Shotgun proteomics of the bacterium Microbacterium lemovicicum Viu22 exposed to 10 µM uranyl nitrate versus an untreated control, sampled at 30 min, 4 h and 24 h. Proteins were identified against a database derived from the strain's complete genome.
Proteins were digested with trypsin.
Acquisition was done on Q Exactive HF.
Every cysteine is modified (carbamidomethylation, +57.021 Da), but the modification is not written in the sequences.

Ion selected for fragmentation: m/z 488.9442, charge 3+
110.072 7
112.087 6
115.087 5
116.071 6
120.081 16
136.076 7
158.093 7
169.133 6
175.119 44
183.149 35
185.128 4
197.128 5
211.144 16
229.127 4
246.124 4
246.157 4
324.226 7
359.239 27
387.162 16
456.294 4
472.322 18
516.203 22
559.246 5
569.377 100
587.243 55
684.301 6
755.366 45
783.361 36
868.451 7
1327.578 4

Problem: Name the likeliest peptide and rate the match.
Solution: RDDEAPVIPILAR (prob. 99%)

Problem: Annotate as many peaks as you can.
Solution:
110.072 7 ?
112.087 6 imm. R-NH3
115.087 5 ?
116.071 6 ?
120.081 16 ?
136.076 7 ?
158.093 7 y1-NH3
169.133 6 int PV-CO
175.119 44 y1
183.149 35 int IP-CO
185.128 4 int LA
197.128 5 int PV
211.144 16 int IP
229.127 4 y2-NH3
246.124 4 ?
246.157 4 y2
324.226 7 int IPI
359.239 27 y3
387.162 16 b3
456.294 4 ?
472.322 18 y4
516.203 22 b4
559.246 5 a5
569.377 100 y5
587.243 55 b5
684.301 6 b6
755.366 45 a7
783.361 36 b7
868.451 7 ?
1327.578 4 ?

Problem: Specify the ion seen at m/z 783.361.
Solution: m/z 783.361: b7, the first 7 residues (RDDEAPV), charge 1+.